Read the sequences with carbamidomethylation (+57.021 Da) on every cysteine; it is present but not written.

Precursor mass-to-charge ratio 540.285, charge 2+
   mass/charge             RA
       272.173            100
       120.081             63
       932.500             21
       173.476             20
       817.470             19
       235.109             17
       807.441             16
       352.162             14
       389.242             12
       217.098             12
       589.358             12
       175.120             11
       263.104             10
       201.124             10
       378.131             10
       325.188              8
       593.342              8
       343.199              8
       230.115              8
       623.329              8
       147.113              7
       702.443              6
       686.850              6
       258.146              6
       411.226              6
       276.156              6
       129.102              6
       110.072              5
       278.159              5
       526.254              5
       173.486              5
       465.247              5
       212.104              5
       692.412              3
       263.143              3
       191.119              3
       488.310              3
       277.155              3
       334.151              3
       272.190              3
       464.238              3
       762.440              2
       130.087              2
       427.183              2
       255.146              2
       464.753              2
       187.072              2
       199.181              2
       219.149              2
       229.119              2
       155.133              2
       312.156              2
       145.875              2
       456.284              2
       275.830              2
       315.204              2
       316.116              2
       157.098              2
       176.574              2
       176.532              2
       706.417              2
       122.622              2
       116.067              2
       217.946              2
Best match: FDDLTVLEK [99%]
Mods: none; Formula: C49H78N10O17; Monoisotopic mass: 1078.5546 Da; Precursor neutral mass: 1078.555 Da; Order taken from the database: none
Peak annotations: 120.081 -> immonium F, 129.102 -> y1-H2O, 130.087 -> y1-NH3, 147.113 -> y1, 235.109 -> a2, 258.146 -> y2-H2O, 263.104 -> b2, 276.156 -> y2, 378.131 -> b3, 389.242 -> y3, 488.310 -> y4, 589.358 -> y5, 702.443 -> y6, 817.470 -> y7, 932.500 -> y8
Looks chimeric with: GATLIHVDPR, 2+, precursor 539.80. Ions: 175.120 -> y1, 230.115 -> b3, 272.173 -> y2, 343.199 -> b4, 456.284 -> b5, 593.342 -> b6, 623.329 -> y5, 692.412 -> b7, 807.441 -> b8

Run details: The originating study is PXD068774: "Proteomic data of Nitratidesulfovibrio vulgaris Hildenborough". The sample was obtained from Nitratidesulfovibrio vulgaris str. Hildenborough. Sample conditions: strain: Hildenborough DSM 644; material: whole cell pellet; treatment: no sulfamethoxazole; dose: 0 µM; medium: hydrogen, acetate, sulfate; time: day 31, late stationary phase; extract: tryptic digest of crude extract. The enzyme used for digestion was trypsin. Data were collected with HCD fragmentation on Orbitrap Fusion.